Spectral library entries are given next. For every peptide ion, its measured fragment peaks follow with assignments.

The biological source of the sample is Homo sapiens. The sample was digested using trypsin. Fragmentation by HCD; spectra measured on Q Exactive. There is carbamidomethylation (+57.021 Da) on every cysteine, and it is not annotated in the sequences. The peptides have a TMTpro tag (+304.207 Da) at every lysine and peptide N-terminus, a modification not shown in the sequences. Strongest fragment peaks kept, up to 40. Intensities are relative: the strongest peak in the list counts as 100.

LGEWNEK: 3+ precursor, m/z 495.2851
productMz 102.055; rel 10; annotation imm E / productMz 110.072; rel 2 / productMz 153.066; rel 2 / productMz 159.092; rel 100; annotation imm W /
productMz 160.076; rel 2 / productMz 169.076; rel 3 / productMz 170.060; rel 14 / productMz 185.056; rel 2 /
productMz 187.072; rel 2; annotation GE internal / productMz 187.087; rel 9 / productMz 194.648; rel 2 / productMz 216.098; rel 3 /
productMz 226.082; rel 4 / productMz 230.170; rel 9 / productMz 233.180; rel 4 / productMz 270.124; rel 5 /
productMz 281.679; rel 2; annotation y2-H2O++ / productMz 284.103; rel 8 / productMz 298.118; rel 3 / productMz 305.214; rel 24; annotation whole tag /
productMz 327.145; rel 2 / productMz 372.722; rel 4 / productMz 388.288; rel 8 / productMz 390.303; rel 13; annotation a1 /
productMz 418.298; rel 28; annotation b1 / productMz 423.719; rel 2 / productMz 450.318; rel 2 / productMz 451.320; rel 36; annotation y1 /
productMz 475.320; rel 29; annotation b2 / productMz 562.352; rel 6; annotation y2-H2O / productMz 576.367; rel 22; annotation a3 / productMz 580.362; rel 14; annotation y2 /
productMz 603.358; rel 3 / productMz 604.362; rel 54; annotation b3 / productMz 659.367; rel 3 / productMz 677.378; rel 12; annotation y3-NH3 /
productMz 694.405; rel 6; annotation y3 / productMz 762.447; rel 5; annotation a4 / productMz 775.426; rel 2 / productMz 790.442; rel 5; annotation b4
Posterior probability: 0.99

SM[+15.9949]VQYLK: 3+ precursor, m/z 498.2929
productMz 101.071; rel 25; annotation imm Q / productMz 102.055; rel 5 / productMz 110.071; rel 17 / productMz 120.081; rel 10 /
productMz 136.076; rel 60; annotation imm Y / productMz 175.119; rel 7 / productMz 187.621; rel 5 / productMz 215.142; rel 7 /
productMz 229.140; rel 6 / productMz 230.170; rel 16 / productMz 232.177; rel 5 / productMz 233.180; rel 10 /
productMz 247.107; rel 5 / productMz 249.160; rel 5 / productMz 261.139; rel 28 / productMz 264.676; rel 8 /
productMz 270.144; rel 7 / productMz 273.682; rel 21 / productMz 305.214; rel 22; annotation whole tag / productMz 305.681; rel 6 /
productMz 321.209; rel 7 / productMz 323.225; rel 5 / productMz 351.709; rel 6 / productMz 374.236; rel 43 /
productMz 388.288; rel 6 / productMz 392.246; rel 44; annotation b1 / productMz 447.289; rel 10 / productMz 451.320; rel 87; annotation y1 /
productMz 475.283; rel 24; annotation b2-CH4SO / productMz 521.270; rel 9; annotation b2-H2O / productMz 538.278; rel 6 / productMz 539.281; rel 100; annotation b2 /
productMz 546.358; rel 8 / productMz 564.404; rel 43; annotation y2 / productMz 574.351; rel 12; annotation b3-CH4SO / productMz 610.355; rel 17; annotation a3 /
productMz 638.350; rel 28; annotation b3 / productMz 702.409; rel 11; annotation b4-CH4SO / productMz 727.467; rel 22; annotation y3 / productMz 766.407; rel 15; annotation b4
Posterior probability: 0.99

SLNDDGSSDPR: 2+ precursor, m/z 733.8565
productMz 110.072; rel 1 / productMz 112.087; rel 2; annotation imm R-NH3 / productMz 115.087; rel 2 / productMz 116.071; rel 1 /
productMz 140.082; rel 4 / productMz 157.108; rel 1; annotation y1-H2O / productMz 158.093; rel 3; annotation y1-NH3 / productMz 175.119; rel 21; annotation y1 /
productMz 212.140; rel 1 / productMz 213.124; rel 1 / productMz 230.171; rel 2 / productMz 254.161; rel 3; annotation y2-H2O /
productMz 255.145; rel 8; annotation y2-NH3 / productMz 272.172; rel 100; annotation y2 / productMz 303.177; rel 2 / productMz 305.214; rel 2; annotation whole tag /
productMz 364.252; rel 1; annotation a1 / productMz 392.247; rel 5; annotation b1 / productMz 505.331; rel 2; annotation b2 / productMz 618.285; rel 3; annotation y6 /
productMz 619.375; rel 2; annotation b3 / productMz 849.428; rel 3; annotation b5 / productMz 1178.522; rel 1; annotation b9-NH3 / productMz 1195.543; rel 5; annotation b9 /
productMz 1310.583; rel 1 / productMz 1311.589; rel 1
Posterior probability: 0.99